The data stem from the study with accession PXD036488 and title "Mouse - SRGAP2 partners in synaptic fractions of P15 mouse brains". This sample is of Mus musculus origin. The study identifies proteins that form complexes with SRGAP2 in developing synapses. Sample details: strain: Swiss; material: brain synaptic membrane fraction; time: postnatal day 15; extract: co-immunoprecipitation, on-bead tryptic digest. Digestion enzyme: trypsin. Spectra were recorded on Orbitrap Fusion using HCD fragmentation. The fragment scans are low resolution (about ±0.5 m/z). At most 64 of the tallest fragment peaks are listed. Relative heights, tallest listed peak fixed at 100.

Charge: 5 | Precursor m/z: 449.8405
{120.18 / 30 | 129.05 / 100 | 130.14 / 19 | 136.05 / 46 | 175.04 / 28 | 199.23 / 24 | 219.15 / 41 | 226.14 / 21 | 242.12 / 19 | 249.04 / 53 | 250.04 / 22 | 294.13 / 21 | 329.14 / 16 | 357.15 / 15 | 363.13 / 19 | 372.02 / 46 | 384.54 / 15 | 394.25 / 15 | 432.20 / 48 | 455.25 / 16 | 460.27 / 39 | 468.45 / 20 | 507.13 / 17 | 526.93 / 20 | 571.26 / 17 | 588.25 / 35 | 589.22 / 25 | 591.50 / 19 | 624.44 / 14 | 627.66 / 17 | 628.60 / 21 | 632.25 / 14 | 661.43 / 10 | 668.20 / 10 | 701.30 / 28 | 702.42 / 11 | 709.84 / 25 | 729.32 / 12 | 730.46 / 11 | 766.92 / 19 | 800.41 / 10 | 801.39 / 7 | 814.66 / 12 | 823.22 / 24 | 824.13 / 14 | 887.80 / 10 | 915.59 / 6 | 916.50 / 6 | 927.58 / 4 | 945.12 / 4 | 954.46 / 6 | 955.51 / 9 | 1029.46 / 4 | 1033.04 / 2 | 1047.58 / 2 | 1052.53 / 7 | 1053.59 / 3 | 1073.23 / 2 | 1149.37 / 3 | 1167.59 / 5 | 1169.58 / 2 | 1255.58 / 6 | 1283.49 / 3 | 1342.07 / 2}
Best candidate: VFEPKLNYSDHDVIKWVR (confident, 99%)
Modified residues: none
Elemental formula: C105H157N27O28
Calculated monoisotopic mass: 2244.1691 Da
Intensity explained: 35%
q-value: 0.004
Species: Mus musculus
Measured neutral mass: 2244.166 Da
Fragment ions:
175.04: y(1)
460.27: y(3)
588.25: y(4)
701.30: y(5)
800.41: y(6)
915.59: y(7)
1052.53: y(8)
526.93: y(8) 2+
1167.59: y(9)
627.66: y(10) 2+
709.84: y(11) 2+
823.22: y(13) 2+
571.26: y(4)-NH3
455.25: b(4)-H2O
219.15: a(2)
120.18: imm. F
136.05: imm. Y
702.42: y(5) iso1
1053.59: y(8) iso1